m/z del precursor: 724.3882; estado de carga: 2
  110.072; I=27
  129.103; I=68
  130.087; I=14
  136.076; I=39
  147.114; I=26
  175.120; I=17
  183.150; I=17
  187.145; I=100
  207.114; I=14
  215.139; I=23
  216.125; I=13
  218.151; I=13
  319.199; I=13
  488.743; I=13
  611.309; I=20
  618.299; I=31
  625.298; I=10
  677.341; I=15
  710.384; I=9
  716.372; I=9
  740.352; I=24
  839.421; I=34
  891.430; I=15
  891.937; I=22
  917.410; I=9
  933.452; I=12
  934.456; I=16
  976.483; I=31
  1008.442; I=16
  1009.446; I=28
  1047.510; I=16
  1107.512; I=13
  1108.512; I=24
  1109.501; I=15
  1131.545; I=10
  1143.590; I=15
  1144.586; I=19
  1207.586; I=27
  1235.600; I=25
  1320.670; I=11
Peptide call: unidentified

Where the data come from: The sample was obtained from Saccharomyces cerevisiae. Experimental condition: material: mitochondria; genotype: fmp40 deletion; method: Orbitrap Exploris 480, DDA positive mode. The proteins were cleaved with trypsin. Ion dissociation was performed by HCD.